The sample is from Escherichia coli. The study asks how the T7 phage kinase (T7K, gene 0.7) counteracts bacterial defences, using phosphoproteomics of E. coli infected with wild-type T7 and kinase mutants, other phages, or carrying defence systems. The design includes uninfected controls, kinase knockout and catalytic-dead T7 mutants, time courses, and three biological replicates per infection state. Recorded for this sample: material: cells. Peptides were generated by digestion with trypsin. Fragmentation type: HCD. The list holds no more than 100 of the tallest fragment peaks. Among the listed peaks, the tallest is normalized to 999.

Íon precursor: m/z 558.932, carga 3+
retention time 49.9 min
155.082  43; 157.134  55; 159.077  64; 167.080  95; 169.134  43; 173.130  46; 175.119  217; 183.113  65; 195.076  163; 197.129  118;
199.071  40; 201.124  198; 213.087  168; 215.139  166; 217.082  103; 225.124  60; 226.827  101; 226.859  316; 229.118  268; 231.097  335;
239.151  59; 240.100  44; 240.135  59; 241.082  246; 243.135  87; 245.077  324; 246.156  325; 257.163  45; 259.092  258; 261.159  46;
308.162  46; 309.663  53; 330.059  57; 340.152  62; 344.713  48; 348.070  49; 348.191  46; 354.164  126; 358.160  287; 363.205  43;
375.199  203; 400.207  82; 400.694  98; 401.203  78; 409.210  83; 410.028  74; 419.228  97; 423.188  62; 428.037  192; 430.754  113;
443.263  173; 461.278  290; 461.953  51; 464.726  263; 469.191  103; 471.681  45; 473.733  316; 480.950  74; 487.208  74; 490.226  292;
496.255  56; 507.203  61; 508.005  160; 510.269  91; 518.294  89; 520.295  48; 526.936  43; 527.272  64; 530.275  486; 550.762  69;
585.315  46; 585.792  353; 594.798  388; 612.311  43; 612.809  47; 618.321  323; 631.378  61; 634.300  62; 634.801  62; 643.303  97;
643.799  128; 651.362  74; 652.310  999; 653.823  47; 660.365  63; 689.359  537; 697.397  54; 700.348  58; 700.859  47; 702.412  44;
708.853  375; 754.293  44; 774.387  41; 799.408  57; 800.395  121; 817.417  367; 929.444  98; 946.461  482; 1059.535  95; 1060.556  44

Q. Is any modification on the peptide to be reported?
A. No, none to report.

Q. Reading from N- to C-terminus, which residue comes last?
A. R, arginine.

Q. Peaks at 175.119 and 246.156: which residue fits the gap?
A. Gap: 71.037 | Match: alanine (A) | Residue mass: 71.037

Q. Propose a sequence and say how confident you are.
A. EELDEIEQAKDEAR (prob. 0.99)

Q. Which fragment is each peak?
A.
y1: 175.12
y2: 246.16
y3: 375.20
y4: 490.23
y5: 618.32
y5++: 309.66
y6: 689.36
y7: 817.42
y7++: 409.21
y8: 946.46
y8++: 473.73
y9: 1059.54
y9++: 530.28
y10++: 594.80
y11++: 652.31
y12++: 708.85
b2: 259.09
b4: 487.21
y7-H2O: 799.41
y7-NH3: 800.40
y7-H2O++: 400.21
y7-NH3++: 400.69
y8-H2O++: 464.73
y10-H2O++: 585.79
y11-H2O++: 643.30
y11-NH3++: 643.80
b2-H2O: 241.08
b3-H2O: 354.16
b4-H2O: 469.19
a2: 231.10
int LD-CO: 201.12
int EL-CO: 215.14
int DE-CO: 217.08
int EL-H2O: 225.12
int LD: 229.12
int EL: 243.14
int DE: 245.08
int ELD-H2O: 340.15
int ELD: 358.16

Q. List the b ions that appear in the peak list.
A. b2 and b4.

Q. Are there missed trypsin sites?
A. 1 (after K10).